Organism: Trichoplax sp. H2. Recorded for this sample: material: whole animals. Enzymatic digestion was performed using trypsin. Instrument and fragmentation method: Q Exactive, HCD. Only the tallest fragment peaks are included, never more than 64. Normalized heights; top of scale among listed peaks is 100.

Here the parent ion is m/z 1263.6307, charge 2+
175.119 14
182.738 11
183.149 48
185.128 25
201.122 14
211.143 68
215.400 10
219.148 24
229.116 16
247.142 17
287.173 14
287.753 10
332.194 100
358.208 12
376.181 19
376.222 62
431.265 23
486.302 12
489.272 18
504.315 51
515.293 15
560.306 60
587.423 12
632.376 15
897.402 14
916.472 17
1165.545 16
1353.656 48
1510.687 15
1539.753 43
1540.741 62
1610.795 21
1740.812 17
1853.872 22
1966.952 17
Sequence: AIFVELNEAWTEFEQSGAKPLF
Assignment confidence: very high, 99%
Monoisotopic mass: 2525.2478 Da
Error: -0.4 ppm
Share of listed intensity explained: 75%
Bonds covered: 11 of 21
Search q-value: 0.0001
Protein match: Protein kinase domain-containing protein (TRIADDRAFT_57838, B3S1P7)
Protein positions: 1140-1161
Fragment ions: 183.15 -> int(PL-CO) | 185.13 -> b2 | 201.12 -> int(VE-CO) | 211.14 -> int(PL) | 219.15 -> int(FV-CO) | 229.12 -> int(VE) | 247.14 -> int(FV) | 332.19 -> b3 | 376.22 -> y3 | 431.27 -> b4 | 486.30 -> y4-H2O | 489.27 -> int(IFVE) | 504.32 -> y4 | 560.31 -> b5 | 632.38 -> y6 | 916.47 -> b8 | 1353.66 -> y12 | 1539.75 -> y13 | 1610.80 -> y14 | 1853.87 -> y16 | 1966.95 -> y17